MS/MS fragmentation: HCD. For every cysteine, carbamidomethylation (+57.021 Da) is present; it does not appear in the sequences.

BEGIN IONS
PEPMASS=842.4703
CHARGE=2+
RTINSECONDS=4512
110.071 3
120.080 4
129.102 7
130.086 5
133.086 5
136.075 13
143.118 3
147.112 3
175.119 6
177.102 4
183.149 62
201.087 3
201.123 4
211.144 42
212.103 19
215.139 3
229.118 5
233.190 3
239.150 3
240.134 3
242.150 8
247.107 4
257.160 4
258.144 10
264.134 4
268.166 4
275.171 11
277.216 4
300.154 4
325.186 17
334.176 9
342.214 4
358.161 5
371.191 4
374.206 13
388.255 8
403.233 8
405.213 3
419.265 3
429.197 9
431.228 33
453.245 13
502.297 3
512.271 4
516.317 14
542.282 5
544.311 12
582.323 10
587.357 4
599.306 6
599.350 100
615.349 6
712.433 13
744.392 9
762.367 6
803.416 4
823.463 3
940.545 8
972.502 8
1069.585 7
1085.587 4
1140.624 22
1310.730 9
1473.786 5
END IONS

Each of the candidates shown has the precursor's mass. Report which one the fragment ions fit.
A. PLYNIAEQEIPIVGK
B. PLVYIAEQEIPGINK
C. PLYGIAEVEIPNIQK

Candidate C, PLYGIAEVEIPNIQK.

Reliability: 99%
Fragment assignments:
129.102  y1-H2O+
130.086  y1-NH3+
136.075  imm Y
147.112  y1+
183.149  a2+
201.087  internal AE
201.123  internal EV-CO
211.144  b2+
212.103  internal PN
229.118  internal EV
242.150  internal IQ
257.160  y2-H2O+
258.144  y2-NH3+
275.171  y2+
300.154  internal AEV
325.186  internal IPN
334.176  internal LYG
358.161  internal EVE
371.191  internal GIAE
374.206  b3+
388.255  y3+
403.233  a4+
405.213  internal YGIA
429.197  internal AEVE
431.228  b4+
453.245  internal PNIQ
502.297  y4+
516.317  a5+
544.311  b5+
582.323  y5-NH3+
587.357  a6+
599.350  y5+
615.349  b6+
712.433  y6+
744.392  b7+
823.463  y7-H2O+
940.545  y8+
972.502  b9+
1069.585  y9+
1085.587  b10+
1140.624  y10+
1310.730  y12+
1473.786  y13+